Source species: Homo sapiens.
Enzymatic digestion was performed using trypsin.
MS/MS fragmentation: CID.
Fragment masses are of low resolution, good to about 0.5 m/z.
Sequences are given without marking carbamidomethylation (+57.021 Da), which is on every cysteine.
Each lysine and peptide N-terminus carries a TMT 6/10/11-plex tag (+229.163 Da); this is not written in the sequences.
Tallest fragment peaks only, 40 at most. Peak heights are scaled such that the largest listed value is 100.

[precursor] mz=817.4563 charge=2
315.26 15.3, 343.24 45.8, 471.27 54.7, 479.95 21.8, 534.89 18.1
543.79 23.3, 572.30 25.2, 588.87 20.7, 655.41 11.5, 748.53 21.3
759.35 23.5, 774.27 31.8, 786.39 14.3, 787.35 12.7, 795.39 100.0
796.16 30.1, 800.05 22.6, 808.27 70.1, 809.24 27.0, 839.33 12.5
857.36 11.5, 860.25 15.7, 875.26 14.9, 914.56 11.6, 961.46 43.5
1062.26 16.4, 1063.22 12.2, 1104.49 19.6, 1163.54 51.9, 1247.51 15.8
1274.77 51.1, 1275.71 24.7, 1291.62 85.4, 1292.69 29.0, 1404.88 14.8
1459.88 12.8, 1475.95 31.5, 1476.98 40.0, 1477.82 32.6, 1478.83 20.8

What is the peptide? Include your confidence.
IQTTTTTQAVQGR - 99%

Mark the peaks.
y7 at 759.35; y9 at 961.46; y11 at 1163.54; y12 at 1291.62; b1 at 343.24; b2 at 471.27; b3 at 572.30; b5 at 774.27; b8 at 1104.49; b10 at 1274.77; b12 at 1459.88; b4-18 at 655.41; b6-18 at 857.36; a1 at 315.26; p-18(2+) at 808.27; b10 M+1 at 1275.71; y12 M+1 at 1292.69

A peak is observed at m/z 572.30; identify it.
That peak, m/z 572.30, is b3: the first 3 residues (IQT), charge 1+.

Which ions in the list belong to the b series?
b1, b2, b3, b5, b8, b10 and b12.

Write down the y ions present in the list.
y7, y9, y11 and y12.